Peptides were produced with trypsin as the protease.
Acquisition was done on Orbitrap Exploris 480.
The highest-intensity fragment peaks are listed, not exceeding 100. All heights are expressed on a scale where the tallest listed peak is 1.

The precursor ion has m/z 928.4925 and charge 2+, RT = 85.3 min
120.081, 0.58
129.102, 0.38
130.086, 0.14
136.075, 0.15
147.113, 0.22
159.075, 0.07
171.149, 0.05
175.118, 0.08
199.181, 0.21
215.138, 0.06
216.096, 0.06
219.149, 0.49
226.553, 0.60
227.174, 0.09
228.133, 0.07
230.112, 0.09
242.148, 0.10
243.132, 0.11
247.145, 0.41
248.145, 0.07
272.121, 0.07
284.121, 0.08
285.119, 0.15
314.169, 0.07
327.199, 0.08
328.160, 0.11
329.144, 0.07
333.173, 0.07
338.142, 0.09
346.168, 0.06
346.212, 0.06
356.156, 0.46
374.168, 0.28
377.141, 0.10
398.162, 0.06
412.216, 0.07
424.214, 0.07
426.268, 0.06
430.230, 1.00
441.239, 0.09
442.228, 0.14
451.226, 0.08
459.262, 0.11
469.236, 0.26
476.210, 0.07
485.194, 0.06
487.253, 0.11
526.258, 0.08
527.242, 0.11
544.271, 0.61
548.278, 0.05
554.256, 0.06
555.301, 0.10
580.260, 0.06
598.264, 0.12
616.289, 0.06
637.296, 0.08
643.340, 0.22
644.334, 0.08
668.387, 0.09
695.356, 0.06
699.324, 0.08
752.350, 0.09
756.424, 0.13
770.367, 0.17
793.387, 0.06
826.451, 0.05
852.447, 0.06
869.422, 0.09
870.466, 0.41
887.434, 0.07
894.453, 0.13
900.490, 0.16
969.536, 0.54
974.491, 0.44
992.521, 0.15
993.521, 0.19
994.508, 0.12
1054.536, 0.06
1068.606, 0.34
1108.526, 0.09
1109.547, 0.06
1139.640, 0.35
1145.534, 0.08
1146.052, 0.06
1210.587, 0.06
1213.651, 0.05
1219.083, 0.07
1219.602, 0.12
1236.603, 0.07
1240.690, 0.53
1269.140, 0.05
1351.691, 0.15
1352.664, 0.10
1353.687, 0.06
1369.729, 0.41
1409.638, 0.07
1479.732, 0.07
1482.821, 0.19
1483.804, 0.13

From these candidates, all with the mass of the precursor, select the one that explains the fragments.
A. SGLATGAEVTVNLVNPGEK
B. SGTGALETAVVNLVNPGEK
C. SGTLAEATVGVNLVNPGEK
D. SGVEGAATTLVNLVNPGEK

The peptide is SGTGALETAVVNLVNPGEK (B). Count the b and y ions that match: 12 for A, 18 for B, 10 for C and 11 for D.

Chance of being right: 0.99
Annotation:
  147.11 y1
  333.17 y3
  430.23 y4
  544.27 y5
  643.34 y6
  756.42 y7
  870.47 y8
  969.54 y9
  1068.61 y10
  1139.64 y11
  1240.69 y12
  1369.73 y13
  1482.82 y14
  374.17 b5
  487.25 b6
  616.29 b7
  887.43 b10
  1213.65 b13
  129.10 y1-H2O
  130.09 y1-NH3
  412.22 y4-H2O
  526.26 y5-H2O
  527.24 y5-NH3
  852.45 y8-H2O
  285.12 b4-H2O
  356.16 b5-H2O
  469.24 b6-H2O
  699.32 b8-H2O
  770.37 b9-H2O
  159.08 GT internal
  215.14 LE-CO internal
  216.10 GTG internal
  228.13 NL internal
  230.11 TGA internal
  242.15 GAL internal
  243.13 LE internal
  314.17 ALE internal
  426.27 VVNL internal